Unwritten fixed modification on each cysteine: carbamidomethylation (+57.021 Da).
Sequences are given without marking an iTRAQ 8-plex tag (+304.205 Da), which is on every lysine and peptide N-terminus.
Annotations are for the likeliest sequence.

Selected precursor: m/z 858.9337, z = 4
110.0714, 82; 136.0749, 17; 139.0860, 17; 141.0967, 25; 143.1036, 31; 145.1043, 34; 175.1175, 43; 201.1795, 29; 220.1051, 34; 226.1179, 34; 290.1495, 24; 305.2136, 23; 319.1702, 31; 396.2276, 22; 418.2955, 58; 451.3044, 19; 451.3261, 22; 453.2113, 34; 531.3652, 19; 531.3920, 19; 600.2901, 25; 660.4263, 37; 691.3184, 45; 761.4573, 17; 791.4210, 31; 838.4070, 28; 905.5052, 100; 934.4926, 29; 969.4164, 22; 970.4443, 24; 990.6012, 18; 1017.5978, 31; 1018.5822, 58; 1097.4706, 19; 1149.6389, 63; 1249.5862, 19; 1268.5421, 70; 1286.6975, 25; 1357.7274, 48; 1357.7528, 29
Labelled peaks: 110.0714: imm. H | 136.0749: imm. Y | 175.1175: y1 | 226.1179: int PQ | 290.1495: y2 | 305.2136: intact tag | 418.2955: b1 | 453.2113: y3 | 660.4263: b3 | 691.3184: y5 | 905.5052: b5 | 934.4926: b14(2+) | 969.4164: y7 | 990.6012: a6 | 1018.5822: b6 | 1097.4706: y8 | 1149.6389: b7 | 1268.5421: y10 | 1286.6975: b8 | 1357.7274: b9
Rank 1: LLEMNLMHAPQVADAILGNQMFTHYDR, very high, 99%
Mass error: -1.1 ppm; Share of listed intensity explained: 63%; Cleavages seen: 15 of 26; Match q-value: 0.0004; Residues whose order the peaks leave open: L2-E3, M4-N5, P10-D14, A15-L17, G18-N19, M21-F22, T23-H24

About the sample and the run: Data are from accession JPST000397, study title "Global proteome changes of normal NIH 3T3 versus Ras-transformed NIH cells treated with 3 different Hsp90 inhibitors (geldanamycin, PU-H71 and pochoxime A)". Source species: Mus musculus. Cell pellets after 24 h inhibitor or DMSO treatment; tryptic digestion, iTRAQ 8-plex labelling, peptide fractionation, LC-MS/MS on TripleTOF 5600, quantification with ProteinPilot. The sample was digested using trypsin. Measured on TripleTOF 5600.